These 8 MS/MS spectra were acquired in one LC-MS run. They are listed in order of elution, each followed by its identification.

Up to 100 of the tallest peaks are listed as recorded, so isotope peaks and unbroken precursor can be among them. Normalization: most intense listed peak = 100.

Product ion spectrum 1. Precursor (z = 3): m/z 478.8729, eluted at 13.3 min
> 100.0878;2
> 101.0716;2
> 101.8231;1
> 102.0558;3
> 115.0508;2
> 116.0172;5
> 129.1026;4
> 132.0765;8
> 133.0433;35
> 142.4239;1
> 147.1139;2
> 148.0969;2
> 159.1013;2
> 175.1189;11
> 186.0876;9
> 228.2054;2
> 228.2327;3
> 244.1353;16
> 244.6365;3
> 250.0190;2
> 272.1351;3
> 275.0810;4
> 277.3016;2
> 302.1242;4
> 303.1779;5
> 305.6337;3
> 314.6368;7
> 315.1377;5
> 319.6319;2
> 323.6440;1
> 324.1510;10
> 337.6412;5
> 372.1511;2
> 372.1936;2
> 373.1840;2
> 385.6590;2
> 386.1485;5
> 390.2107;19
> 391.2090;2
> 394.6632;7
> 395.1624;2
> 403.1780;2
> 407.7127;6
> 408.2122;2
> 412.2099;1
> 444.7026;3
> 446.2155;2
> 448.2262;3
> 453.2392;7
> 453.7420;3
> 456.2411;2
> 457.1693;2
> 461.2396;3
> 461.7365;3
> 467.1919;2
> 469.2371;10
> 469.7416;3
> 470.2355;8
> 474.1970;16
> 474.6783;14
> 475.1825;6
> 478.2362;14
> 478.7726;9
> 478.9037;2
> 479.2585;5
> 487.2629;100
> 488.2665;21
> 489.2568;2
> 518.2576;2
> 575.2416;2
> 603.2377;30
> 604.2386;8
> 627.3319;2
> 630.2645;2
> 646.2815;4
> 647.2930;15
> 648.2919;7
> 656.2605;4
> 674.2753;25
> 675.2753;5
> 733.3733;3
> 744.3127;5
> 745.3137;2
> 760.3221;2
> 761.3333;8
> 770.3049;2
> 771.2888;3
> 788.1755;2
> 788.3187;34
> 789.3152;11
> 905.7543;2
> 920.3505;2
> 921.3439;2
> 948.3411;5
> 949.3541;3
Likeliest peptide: DRSDEANC(cam)PSQR (99%)
Calculated monoisotopic mass: 1433.5954 Da; Explained intensity: 74%; Cleavages seen: 9 of 11; Order not shown by the fragments: D1-R2, S3-D4
Assignments:
  175.12 y1
  303.18 y2
  390.21 y3
  487.26 y4
  244.14 y4²⁺
  647.29 y5
  324.15 y5²⁺
  761.33 y6
  272.14 b2
  474.20 b4
  603.24 b5
  302.12 b5²⁺
  674.28 b6
  337.64 b6²⁺
  788.32 b7
  394.66 b7²⁺
  948.34 b8
  474.68 b8²⁺
  373.18 y3-NH3
  630.26 y5-NH3
  744.31 y6-NH3
  457.17 b4-NH3
  656.26 b6-H2O
  770.30 b7-H2O
  771.29 b7-NH3
  385.66 b7-H2O²⁺
  386.15 b7-NH3²⁺
  575.24 a5
  646.28 a6
  760.32 a7
  920.35 a8
  186.09 internal AN
  275.08 internal NC(cam)
  101.07 imm Q
  102.06 imm E
  133.04 imm C(cam)
  244.64 y4²⁺ 13C
  395.16 b7²⁺ 13C
  475.18 b8²⁺ 13C
  488.27 y4 13C
  604.24 b5 13C
  648.29 y5 13C
  675.28 b6 13C
  745.31 y6-NH3 13C
  789.32 b7 13C

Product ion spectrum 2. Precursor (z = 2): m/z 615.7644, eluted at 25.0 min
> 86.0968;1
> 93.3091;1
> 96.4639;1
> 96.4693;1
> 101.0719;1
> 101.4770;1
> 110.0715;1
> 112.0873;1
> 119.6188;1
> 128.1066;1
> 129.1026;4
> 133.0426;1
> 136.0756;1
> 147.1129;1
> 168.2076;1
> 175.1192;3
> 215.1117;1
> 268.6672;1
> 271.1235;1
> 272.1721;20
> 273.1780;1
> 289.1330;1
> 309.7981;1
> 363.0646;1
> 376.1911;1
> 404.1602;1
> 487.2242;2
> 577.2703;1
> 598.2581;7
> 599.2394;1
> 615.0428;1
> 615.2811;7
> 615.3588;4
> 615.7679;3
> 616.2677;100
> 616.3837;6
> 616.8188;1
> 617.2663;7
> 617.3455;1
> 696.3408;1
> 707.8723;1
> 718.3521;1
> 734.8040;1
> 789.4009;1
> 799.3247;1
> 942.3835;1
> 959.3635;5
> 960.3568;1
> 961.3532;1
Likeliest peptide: C(cam)KDGYYGDPR (90%)
Calculated monoisotopic mass: 1229.5135 Da; Explained intensity: 19%; Cleavages seen: 4 of 9; Order not shown by the fragments: C1-K2, G4-D8
Assignments:
  175.12 y1
  272.17 y2
  289.13 b2
  404.16 b3
  959.36 b8
  271.12 b2-H2O
  133.04 a1
  615.77 p²⁺
  112.09 imm R-NH3
  136.08 imm Y
  273.18 y2 13C

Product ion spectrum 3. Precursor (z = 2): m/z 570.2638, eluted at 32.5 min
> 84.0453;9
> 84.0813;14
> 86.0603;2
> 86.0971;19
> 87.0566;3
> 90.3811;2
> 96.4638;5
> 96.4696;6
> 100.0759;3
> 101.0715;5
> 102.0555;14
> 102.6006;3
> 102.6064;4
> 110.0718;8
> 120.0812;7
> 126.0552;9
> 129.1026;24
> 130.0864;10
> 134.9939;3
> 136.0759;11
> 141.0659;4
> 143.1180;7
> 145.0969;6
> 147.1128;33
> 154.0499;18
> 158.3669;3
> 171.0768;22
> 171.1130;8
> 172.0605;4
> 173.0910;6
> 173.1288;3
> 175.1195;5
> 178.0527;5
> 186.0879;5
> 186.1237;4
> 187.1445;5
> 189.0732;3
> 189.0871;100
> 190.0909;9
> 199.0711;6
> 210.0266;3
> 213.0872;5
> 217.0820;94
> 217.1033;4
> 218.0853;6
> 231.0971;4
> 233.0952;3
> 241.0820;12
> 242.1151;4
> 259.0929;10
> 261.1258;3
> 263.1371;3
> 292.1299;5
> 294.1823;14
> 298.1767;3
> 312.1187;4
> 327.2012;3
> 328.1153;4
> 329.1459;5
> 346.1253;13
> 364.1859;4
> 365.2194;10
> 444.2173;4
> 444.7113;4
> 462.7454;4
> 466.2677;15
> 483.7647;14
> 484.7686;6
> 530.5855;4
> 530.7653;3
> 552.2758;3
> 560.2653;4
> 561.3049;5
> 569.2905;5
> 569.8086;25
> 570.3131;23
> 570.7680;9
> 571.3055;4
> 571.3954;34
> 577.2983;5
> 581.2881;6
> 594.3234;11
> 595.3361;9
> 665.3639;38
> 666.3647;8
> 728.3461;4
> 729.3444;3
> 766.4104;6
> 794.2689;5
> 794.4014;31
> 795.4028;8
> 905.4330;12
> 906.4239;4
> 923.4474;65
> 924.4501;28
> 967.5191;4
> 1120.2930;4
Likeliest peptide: SEEEAQTAFK (99%)
Calculated monoisotopic mass: 1138.5142 Da; Explained intensity: 61%; Cleavages seen: 8 of 9; Order not shown by the fragments: S1-E2
Assignments:
  147.11 y1
  294.18 y2
  365.22 y3
  466.27 y4
  594.32 y5
  665.36 y6
  794.40 y7
  923.45 y8
  217.08 b2
  346.13 b3
  129.10 y1-H2O
  130.09 y1-NH3
  577.30 y5-NH3
  905.43 y8-H2O
  906.42 y8-NH3
  199.07 b2-H2O
  328.12 b3-H2O
  189.09 a2
  145.10 internal TA-CO
  173.09 internal TA
  231.10 internal EE-CO
  241.08 internal EE-H2O
  259.09 internal EE
  329.15 internal EAQ
  84.05 imm E-H2O
  84.08 imm K-NH3
  101.07 imm Q
  102.06 imm E
  120.08 imm F
  190.09 a2 13C
  218.09 b2 13C
  666.36 y6 13C
  795.40 y7 13C
  924.45 y8 13C

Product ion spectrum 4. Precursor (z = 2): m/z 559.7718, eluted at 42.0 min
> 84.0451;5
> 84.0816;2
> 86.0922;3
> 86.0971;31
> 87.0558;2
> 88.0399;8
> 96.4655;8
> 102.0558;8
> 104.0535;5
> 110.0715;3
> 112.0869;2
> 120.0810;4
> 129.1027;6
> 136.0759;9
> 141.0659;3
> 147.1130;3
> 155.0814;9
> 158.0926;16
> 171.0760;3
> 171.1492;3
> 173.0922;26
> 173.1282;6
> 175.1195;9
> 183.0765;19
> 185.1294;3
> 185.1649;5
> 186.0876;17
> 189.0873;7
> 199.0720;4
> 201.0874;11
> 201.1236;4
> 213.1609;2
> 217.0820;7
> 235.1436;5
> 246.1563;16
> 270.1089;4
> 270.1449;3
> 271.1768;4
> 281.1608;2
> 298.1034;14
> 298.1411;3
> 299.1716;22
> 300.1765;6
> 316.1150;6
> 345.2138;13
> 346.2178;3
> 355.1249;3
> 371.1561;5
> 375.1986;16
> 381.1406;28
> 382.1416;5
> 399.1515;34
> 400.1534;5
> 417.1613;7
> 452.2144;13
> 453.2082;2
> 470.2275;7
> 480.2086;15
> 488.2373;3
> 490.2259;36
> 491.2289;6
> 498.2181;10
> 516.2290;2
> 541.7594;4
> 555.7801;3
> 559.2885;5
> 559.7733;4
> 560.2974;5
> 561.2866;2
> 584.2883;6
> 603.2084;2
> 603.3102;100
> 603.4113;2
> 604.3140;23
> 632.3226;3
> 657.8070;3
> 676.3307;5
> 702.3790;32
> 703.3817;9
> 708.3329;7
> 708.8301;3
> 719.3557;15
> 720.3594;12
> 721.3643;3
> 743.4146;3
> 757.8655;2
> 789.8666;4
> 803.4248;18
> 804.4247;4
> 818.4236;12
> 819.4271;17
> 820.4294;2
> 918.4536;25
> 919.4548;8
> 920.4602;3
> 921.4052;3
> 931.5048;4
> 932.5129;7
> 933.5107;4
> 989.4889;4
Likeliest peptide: EADTVIDEAR (99%)
Calculated monoisotopic mass: 1117.5251 Da; Explained intensity: 61%; Cleavages seen: 9 of 9; Order not shown by the fragments: none
Assignments:
  175.12 y1
  246.16 y2
  375.20 y3
  490.23 y4
  603.31 y5
  702.38 y6
  803.42 y7
  918.45 y8
  989.49 y9
  201.09 b2
  316.12 b3
  417.16 b4
  516.23 b5
  158.09 y1-NH3
  183.08 b2-H2O
  298.10 b3-H2O
  399.15 b4-H2O
  498.22 b5-H2O
  102.06 a1
  173.09 a2
  488.24 a5
  559.77 p²⁺
  173.13 internal TV-CO
  185.16 internal VI-CO
  189.09 internal DT-CO
  199.07 internal DT-H2O
  201.12 internal TV
  213.16 internal VI
  217.08 internal DT
  84.05 imm E-H2O
  86.10 imm L/I
  88.04 imm D
  112.09 imm R-NH3
  400.15 b4-H2O 13C
  491.23 y4 13C
  604.31 y5 13C
  703.38 y6 13C
  804.42 y7 13C
  919.45 y8 13C
  920.46 y8 13C2
Likely interfering peptide: NALVSATDPTK (2+, m/z 558.80): y1 147.11, b2 186.09, b3 299.17, y3 345.21, y5 561.29, y6 632.32, y7 719.36, y8 818.42, y9 931.50

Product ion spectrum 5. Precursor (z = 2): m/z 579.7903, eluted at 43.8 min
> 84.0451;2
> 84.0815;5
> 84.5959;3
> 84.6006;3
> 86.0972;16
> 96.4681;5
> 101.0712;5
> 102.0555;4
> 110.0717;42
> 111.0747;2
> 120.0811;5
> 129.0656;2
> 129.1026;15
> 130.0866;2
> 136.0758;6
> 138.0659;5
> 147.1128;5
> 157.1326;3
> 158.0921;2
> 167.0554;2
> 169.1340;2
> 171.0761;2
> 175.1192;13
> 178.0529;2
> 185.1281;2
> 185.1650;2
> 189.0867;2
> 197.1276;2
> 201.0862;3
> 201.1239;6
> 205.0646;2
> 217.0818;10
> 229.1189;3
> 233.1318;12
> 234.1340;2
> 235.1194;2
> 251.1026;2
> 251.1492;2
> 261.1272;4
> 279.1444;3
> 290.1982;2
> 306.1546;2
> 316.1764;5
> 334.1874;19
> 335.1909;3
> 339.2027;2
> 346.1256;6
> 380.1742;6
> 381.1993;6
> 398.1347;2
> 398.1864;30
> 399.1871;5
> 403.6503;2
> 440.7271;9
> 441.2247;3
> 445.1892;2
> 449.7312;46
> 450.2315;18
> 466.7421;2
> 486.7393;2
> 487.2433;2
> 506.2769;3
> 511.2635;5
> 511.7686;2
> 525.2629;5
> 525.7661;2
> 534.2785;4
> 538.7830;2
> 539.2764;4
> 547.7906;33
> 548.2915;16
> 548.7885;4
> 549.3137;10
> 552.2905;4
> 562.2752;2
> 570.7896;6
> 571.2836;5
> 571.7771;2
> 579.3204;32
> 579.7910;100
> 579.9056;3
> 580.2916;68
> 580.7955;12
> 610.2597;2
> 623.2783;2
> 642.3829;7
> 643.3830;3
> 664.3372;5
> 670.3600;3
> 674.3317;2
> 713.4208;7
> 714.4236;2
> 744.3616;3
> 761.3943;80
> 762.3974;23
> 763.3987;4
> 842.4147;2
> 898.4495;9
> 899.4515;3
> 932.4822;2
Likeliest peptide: M(ox)LHPDFVQR (99%)
Calculated monoisotopic mass: 1157.5652 Da; Explained intensity: 74%; Cleavages seen: 6 of 8; Order not shown by the fragments: F6-Q8
Assignments:
  175.12 y1
  549.31 y4
  664.34 y5
  761.39 y6
  381.20 y6²⁺
  898.45 y7
  449.73 y7²⁺
  506.28 y8²⁺
  261.13 b2
  398.19 b3
  610.26 b5
  158.09 y1-NH3
  744.36 y6-NH3
  440.73 y7-H2O²⁺
  197.13 b2-CH4SO
  334.19 b3-CH4SO
  380.17 b3-H2O
  233.13 a2
  547.79 p-CH4SO²⁺
  570.79 p-H2O²⁺
  571.28 p-NH3²⁺
  579.79 p²⁺
  235.12 internal HP
  251.15 internal LH
  84.05 imm Q-NH3
  86.10 imm L/I
  101.07 imm Q
  110.07 imm H
  120.08 imm F
  111.07 imm H 13C
  234.13 a2 13C
  335.19 b3-CH4SO 13C
  399.19 b3 13C
  441.22 y7-H2O²⁺ 13C
  450.23 y7²⁺ 13C
  548.29 p-CH4SO²⁺ 13C
  548.79 p-CH4SO²⁺ 13C2
  580.29 p²⁺ 13C
  580.80 p²⁺ 13C2
  762.40 y6 13C
  763.40 y6 13C2
  899.45 y7 13C

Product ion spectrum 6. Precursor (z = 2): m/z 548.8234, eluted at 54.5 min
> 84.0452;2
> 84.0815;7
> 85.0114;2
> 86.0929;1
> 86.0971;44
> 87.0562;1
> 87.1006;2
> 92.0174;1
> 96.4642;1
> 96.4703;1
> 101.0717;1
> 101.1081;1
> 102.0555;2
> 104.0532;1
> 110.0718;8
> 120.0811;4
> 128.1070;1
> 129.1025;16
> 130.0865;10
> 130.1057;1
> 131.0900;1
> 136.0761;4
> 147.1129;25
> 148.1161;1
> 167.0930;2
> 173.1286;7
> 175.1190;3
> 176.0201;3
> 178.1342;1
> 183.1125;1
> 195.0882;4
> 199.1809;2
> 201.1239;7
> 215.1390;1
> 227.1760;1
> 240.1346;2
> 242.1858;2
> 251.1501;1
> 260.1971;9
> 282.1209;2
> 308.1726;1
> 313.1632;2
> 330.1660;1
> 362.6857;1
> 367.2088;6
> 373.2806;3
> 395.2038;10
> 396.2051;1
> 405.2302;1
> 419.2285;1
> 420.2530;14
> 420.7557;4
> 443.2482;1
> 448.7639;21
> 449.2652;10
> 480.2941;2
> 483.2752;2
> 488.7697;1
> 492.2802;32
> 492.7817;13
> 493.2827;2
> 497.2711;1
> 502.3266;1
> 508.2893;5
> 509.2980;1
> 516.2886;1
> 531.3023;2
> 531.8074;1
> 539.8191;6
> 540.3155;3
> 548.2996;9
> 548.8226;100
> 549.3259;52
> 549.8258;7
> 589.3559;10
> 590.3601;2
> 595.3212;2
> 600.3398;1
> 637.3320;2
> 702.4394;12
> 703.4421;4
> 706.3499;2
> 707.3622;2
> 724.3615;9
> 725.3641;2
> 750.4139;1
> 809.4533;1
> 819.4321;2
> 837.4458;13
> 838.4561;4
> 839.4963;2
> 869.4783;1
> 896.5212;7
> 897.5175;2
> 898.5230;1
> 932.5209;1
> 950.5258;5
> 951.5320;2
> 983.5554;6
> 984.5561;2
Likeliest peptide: LSGHISEILK (99%)
Calculated monoisotopic mass: 1095.6288 Da; Explained intensity: 91%; Cleavages seen: 9 of 9; Order not shown by the fragments: none
Assignments:
  147.11 y1
  260.20 y2
  373.28 y3
  502.33 y4
  589.36 y5
  702.44 y6
  839.50 y7
  420.25 y7²⁺
  896.52 y8
  448.76 y8²⁺
  983.56 y9
  492.28 y9²⁺
  201.12 b2
  395.20 b4
  508.29 b5
  595.32 b6
  724.36 b7
  362.69 b7²⁺
  837.45 b8
  419.23 b8²⁺
  950.53 b9
  129.10 y1-H2O
  130.09 y1-NH3
  242.19 y2-H2O
  483.28 y9-H2O²⁺
  183.11 b2-H2O
  240.13 b3-H2O
  706.35 b7-H2O
  819.43 b8-H2O
  932.52 b9-H2O
  173.13 a2
  367.21 a4
  480.29 a5
  809.45 a8
  539.82 p-H2O²⁺
  548.82 p²⁺
  167.09 internal GH-CO
  195.09 internal GH
  199.18 internal IL-CO
  227.18 internal IL
  251.15 internal HI
  282.12 internal SGH
  308.17 internal GHI
  330.17 internal ISE
  443.25 internal ISEI
  84.05 imm E-H2O
  84.08 imm K-NH3
  86.10 imm L/I
  101.11 imm K
  102.06 imm E
  110.07 imm H
  87.10 imm L/I 13C
  130.11 y1-H2O 13C
  131.09 y1-NH3 13C
  148.12 y1 13C
  396.21 b4 13C
  420.76 y7²⁺ 13C
  449.27 y8²⁺ 13C
  492.78 y9²⁺ 13C
  493.28 y9²⁺ 13C2
  540.32 p-H2O²⁺ 13C
  549.33 p²⁺ 13C
  549.83 p²⁺ 13C2
  590.36 y5 13C
  703.44 y6 13C
  725.36 b7 13C
  838.46 b8 13C
  897.52 y8 13C
  898.52 y8 13C2
  951.53 b9 13C
  984.56 y9 13C

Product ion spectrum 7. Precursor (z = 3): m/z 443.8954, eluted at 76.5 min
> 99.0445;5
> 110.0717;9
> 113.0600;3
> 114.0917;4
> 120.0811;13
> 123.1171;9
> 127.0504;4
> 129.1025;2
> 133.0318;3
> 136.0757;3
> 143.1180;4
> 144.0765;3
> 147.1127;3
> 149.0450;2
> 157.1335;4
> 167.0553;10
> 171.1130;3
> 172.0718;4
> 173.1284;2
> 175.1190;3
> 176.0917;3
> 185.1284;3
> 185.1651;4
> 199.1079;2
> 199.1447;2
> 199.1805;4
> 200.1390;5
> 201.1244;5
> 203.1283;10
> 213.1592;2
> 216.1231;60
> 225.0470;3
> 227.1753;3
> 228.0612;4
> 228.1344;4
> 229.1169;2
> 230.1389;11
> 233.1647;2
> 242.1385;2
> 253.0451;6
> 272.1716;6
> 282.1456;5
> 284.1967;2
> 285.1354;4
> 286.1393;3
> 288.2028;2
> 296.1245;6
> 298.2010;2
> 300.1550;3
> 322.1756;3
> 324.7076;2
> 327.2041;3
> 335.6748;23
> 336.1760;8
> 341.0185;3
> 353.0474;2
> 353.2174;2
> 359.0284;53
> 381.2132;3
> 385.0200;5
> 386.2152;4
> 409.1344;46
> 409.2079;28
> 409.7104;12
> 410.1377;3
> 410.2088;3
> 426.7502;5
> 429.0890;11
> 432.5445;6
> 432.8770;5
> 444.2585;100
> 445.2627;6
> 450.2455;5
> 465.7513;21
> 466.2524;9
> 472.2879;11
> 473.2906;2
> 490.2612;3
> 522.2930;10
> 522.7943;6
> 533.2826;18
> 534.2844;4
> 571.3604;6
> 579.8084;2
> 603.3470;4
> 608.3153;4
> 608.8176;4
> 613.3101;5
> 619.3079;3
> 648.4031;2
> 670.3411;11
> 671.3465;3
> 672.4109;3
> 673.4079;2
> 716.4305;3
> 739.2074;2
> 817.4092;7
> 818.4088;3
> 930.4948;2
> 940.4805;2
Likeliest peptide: NGDILFHFNPR (99%)
Calculated monoisotopic mass: 1328.6626 Da; Explained intensity: 30%; Cleavages seen: 10 of 10; Order not shown by the fragments: none
Assignments:
  175.12 y1
  272.17 y2
  386.22 y3
  533.28 y4
  670.34 y5
  335.67 y5²⁺
  817.41 y6
  409.21 y6²⁺
  930.49 y7
  465.75 y7²⁺
  522.29 y8²⁺
  579.81 y9²⁺
  608.32 y10²⁺
  172.07 b2
  144.08 a2
  286.14 internal GDI
  110.07 imm H
  120.08 imm F
  336.18 y5²⁺ 13C
  409.71 y6²⁺ 13C
  410.21 y6²⁺ 13C2
  466.25 y7²⁺ 13C
  522.79 y8²⁺ 13C
  534.28 y4 13C
  608.82 y10²⁺ 13C
  671.35 y5 13C
  818.41 y6 13C

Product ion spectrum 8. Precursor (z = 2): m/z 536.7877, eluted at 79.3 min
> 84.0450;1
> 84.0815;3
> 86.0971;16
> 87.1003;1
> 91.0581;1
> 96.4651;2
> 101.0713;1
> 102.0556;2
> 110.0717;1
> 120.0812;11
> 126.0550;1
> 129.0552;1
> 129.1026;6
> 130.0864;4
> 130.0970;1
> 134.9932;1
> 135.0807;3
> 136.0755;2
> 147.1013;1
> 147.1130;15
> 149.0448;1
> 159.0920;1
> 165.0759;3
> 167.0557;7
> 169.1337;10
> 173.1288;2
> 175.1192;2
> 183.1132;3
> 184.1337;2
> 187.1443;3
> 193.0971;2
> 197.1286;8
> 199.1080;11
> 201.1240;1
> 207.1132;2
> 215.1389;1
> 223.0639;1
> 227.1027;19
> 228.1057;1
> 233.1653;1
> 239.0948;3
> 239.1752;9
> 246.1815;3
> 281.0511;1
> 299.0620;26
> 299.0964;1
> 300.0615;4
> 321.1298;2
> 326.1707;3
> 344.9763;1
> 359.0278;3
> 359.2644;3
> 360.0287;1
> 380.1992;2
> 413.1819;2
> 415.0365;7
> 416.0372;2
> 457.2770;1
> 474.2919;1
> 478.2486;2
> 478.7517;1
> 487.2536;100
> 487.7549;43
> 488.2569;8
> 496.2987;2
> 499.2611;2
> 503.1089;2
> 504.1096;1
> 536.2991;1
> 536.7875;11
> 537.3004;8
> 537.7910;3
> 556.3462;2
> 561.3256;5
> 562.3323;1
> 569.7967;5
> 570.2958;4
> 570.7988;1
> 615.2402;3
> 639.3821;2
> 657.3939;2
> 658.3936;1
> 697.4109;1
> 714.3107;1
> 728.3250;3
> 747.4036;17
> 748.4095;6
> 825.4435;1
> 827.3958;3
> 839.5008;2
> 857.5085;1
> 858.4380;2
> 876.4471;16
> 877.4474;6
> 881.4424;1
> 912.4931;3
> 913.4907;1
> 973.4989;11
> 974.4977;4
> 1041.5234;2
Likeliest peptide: VPEWSDLVK (99%)
Calculated monoisotopic mass: 1071.5601 Da; Explained intensity: 68%; Cleavages seen: 8 of 8; Order not shown by the fragments: none
Assignments:
  147.11 y1
  246.18 y2
  359.26 y3
  474.29 y4
  561.33 y5
  747.40 y6
  876.45 y7
  973.50 y8
  487.25 y8²⁺
  197.13 b2
  326.17 b3
  714.31 b6
  827.40 b7
  129.10 y1-H2O
  130.09 y1-NH3
  858.44 y7-H2O
  478.25 y8-H2O²⁺
  169.13 a2
  536.79 p²⁺
  199.11 internal PE-CO
  227.10 internal PE
  413.18 internal PEW
  615.24 internal PEWSD
  728.33 internal PEWSDL
  84.05 imm E-H2O
  84.08 imm K-NH3
  86.10 imm L/I
  102.06 imm E
  159.09 imm W
  87.10 imm L/I 13C
  228.11 internal PE 13C
  478.75 y8-H2O²⁺ 13C
  487.75 y8²⁺ 13C
  488.26 y8²⁺ 13C2
  562.33 y5 13C
  748.41 y6 13C
  877.45 y7 13C
  974.50 y8 13C

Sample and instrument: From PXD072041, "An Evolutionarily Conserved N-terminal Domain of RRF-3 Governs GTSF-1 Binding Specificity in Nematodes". The study's record names Caenorhabditis briggsae and Pristionchus pacificus. Gravid adult lysate immunoprecipitation; short SDS-PAGE run, in-gel trypsin digestion, StageTip desalting; nano-LC C18 94 min gradient on Q Exactive Plus, top 10 data-dependent acquisition, label-free quantification with MaxQuant. The sample: material: whole animals (gravid adults); genotype: wild type; treatment: IgG control (rabbit IgG); time: adult; extract: immunoprecipitation. The digestion used trypsin. Instrument and fragmentation method: Q Exactive Plus, HCD.